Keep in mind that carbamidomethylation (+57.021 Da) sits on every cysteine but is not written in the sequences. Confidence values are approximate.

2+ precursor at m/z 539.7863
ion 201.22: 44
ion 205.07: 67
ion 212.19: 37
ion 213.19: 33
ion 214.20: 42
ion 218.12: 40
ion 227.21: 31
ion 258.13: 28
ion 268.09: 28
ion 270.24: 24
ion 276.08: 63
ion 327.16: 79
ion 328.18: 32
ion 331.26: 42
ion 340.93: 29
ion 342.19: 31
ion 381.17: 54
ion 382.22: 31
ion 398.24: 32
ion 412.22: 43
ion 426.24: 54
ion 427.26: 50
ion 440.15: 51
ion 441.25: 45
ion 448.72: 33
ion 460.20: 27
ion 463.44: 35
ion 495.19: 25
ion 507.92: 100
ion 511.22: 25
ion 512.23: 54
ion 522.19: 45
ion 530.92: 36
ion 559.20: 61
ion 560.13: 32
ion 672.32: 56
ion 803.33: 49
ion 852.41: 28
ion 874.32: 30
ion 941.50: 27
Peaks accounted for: y2 +AK 218.12; y3 +L 331.26; y4 +E 460.20; y5 +V 559.20; y6 +I 672.32; y7 +M 803.33; y8 +A 874.32; b2 +M[Oxidation]G 205.07; b3 +A 276.08; b3-H2O 258.13; p-H2O^2+ 530.92
Plausible peptides:
* M[Oxidation]GAMIVELAK: 99%
Modified residues: oxidation on M1
Calculated monoisotopic mass: 1077.5562 Da
Precursor mass error: +1.7 ppm
Backbone bonds with an ion: 7 of 9
Order not fixed by the main ion series: M1-G2, A9-K10

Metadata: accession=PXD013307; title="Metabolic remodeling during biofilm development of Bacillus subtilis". This one is from Bacillus subtilis subsp. subtilis NCIB 3610 = ATCC 6051 = DSM 10. Conditions of this sample: strain: NCIB 3610; material: pellicle biofilm cells; time: 28 h. Proteolytic enzyme: trypsin. Tandem mass spectra were obtained by HCD. Fragment m/z values are accurate only to about 0.5.